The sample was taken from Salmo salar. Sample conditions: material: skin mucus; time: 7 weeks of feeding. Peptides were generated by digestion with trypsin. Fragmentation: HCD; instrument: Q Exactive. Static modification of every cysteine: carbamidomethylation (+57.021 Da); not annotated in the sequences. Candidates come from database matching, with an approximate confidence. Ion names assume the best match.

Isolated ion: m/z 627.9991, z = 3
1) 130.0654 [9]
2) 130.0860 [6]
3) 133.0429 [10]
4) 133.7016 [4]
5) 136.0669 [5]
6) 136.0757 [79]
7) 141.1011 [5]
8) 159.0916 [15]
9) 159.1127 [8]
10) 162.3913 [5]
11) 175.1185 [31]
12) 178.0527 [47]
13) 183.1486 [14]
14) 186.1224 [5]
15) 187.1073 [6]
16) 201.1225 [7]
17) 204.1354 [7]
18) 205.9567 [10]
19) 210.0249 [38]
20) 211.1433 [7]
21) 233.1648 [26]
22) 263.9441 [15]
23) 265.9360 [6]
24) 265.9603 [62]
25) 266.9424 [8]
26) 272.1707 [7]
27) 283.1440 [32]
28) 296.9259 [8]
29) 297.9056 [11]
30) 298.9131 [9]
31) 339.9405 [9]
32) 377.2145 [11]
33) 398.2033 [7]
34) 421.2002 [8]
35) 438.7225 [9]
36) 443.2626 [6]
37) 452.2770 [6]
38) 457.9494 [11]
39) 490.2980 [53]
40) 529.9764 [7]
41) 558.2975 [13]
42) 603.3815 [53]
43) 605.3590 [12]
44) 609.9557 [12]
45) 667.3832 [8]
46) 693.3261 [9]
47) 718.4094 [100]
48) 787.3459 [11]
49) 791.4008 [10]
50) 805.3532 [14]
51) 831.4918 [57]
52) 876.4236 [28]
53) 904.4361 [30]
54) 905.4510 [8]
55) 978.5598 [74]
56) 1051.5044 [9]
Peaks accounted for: y6 (718.4094) | y8 (978.5598) | y7 (831.4918) | y4 (490.2980) | y5 (603.3815) | y1 (175.1185) | b8 (904.4361) | b7 (805.3532) | b5 (558.2975) | b7-H2O (787.3459) | y3 (377.2145) | immonium C(cam) (133.0429) | b9 (1051.5044) | int. SV-CO (159.1127) | int. SV (187.1073) | int. KG (186.1224)
Candidate: RKGTDCSVFIDILTTR
Probability correct: 99%
Monoisotopic mass: 1880.9778 Da
Order taken from the database: R1-D5, C6-S7